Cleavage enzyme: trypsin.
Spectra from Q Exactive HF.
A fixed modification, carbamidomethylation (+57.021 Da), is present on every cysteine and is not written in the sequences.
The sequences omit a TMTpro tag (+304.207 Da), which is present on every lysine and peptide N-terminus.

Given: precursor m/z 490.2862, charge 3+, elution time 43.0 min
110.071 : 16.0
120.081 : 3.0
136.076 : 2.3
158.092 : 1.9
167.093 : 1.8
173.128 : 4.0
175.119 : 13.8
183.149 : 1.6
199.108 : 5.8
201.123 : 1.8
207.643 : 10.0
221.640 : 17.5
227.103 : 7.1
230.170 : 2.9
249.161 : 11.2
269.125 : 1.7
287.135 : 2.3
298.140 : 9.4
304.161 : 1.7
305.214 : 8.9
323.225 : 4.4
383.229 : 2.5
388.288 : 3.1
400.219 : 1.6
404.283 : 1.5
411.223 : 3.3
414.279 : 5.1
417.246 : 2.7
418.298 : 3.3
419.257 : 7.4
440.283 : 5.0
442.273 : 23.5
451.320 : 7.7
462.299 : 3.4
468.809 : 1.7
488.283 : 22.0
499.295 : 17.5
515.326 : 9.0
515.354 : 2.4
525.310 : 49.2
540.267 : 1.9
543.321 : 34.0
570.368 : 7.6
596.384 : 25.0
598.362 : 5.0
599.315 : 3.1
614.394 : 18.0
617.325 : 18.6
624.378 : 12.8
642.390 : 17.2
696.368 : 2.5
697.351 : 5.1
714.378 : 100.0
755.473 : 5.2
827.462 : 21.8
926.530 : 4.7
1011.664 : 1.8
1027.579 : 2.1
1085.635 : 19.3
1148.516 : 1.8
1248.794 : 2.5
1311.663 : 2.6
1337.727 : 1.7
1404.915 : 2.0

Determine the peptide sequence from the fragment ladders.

Neutral mass 1467.837 Da (precursor m/z 490.2862, 3+).

y ions, from the C-terminus, starting at water plus a proton (19.018):
y1 175.119: +156.101 = R
y2 304.161: +129.042 = E
y3 417.246: +113.085 = L/I
y4 488.283: +71.037 = A
y5 617.325: +129.042 = E
y6 714.378: +97.053 = P
y7 827.462: +113.084 = L/I
y8 926.530: +99.068 = V
y9 1027.579: +101.049 = T
Interval from the last y ion to the full peptide (MH+): 441.27 = H with the terminal +304.21

b ions: N-terminus first, starting mass one proton (1.007):
b1 442.273: +441.266 = H with the terminal +304.21
b2 543.321: +101.048 = T
b3 642.390: +99.069 = V
b4 755.473: +113.083 = L/I

Sequence matched: HTVLPEALER (theoretical mass 1467.837 Da). These steps cannot tell L from I.

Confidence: very strong, 99%
Matched peaks: 175.119: y1, 304.161: y2, 417.246: y3, 488.283: y4, 617.325: y5, 714.378: y6, 827.462: y7, 926.530: y8, 1027.579: y9, 442.273: b1, 221.640: b1++, 543.321: b2, 642.390: b3, 755.473: b4, 158.092: y1-NH3, 287.135: y2-NH3, 400.219: y3-NH3, 599.315: y5-H2O, 696.368: y6-H2O, 697.351: y6-NH3, 525.310: b2-H2O, 624.378: b3-H2O, 414.279: a1, 515.326: a2, 614.394: a3, 173.128: int(TV-CO), 199.108: int(PE-CO), 201.123: int(TV), 227.103: int(PE), 298.140: int(PEA), 411.223: int(LPEA), 540.267: int(PEALE), 110.071: immonium H, 305.214: tag ion